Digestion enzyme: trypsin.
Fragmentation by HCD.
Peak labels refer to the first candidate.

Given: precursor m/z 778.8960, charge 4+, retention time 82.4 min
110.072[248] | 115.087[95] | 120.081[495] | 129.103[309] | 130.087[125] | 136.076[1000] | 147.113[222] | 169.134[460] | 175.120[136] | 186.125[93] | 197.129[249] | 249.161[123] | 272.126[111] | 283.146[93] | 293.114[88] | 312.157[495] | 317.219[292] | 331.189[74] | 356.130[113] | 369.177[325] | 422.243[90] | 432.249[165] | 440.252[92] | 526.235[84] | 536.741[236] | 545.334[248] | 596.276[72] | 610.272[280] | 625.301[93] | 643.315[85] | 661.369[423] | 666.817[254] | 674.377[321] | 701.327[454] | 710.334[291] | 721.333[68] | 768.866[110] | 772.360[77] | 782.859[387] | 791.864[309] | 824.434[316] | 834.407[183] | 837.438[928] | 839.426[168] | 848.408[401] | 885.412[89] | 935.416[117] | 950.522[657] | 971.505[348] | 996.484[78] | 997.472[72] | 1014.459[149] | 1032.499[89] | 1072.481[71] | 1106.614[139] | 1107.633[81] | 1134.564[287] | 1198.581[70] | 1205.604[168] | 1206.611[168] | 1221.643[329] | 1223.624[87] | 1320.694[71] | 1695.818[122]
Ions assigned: 136.076 immonium Y | 837.438 y7 | 950.522 y8 | 120.081 immonium F | 312.157 internal PVD | 169.134 internal PV-CO | 701.327 b13-H2O²⁺ | 848.408 b15²⁺ | 782.859 b14-H2O²⁺ | 1221.643 y11 | 369.177 internal PVDG | 674.377 y6 | 129.103 y1-H2O | 791.864 b14²⁺ | 317.219 y3 | 710.334 b13²⁺ | 610.272 b11²⁺ | 666.817 b12²⁺ | 197.129 internal PV | 110.072 immonium H | 545.334 y5 | 536.741 b10²⁺ | 147.113 y1 | 432.249 y4 | 1106.614 y10 | 130.087 y1-NH3 | 1695.818 b15 | 935.416 b9 | 272.126 internal VDG | 115.087 a2 | 186.125 internal GK | 1032.499 b19²⁺ | 293.114 internal YE | 772.360 b8 | 1072.481 b10 | 1320.694 y12
First choice: AAGKDDDVYHFISYIPVDGVLYELDGLK (99%)
Modified residues: none | Elemental formula: C144H214N32O45 | Theoretical neutral mass: 3111.5441 Da | Mass error: +3.5 ppm | Share of listed intensity explained: 73% | Cleavages seen: 19 of 27 | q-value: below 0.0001 | Neutral mass: 3111.555 Da
Probably co-isolated: EPM[Oxidation]IGVNQELAYFYPELFR, 3+, precursor 778.05. Ions: 175.120 y1 | 643.315 b6 | 661.369 y5 | 824.434 y6 | 885.412 b8 | 971.505 y7 | 1014.459 b9 | 1134.564 y8 | 1198.581 b11 | 1205.604 y9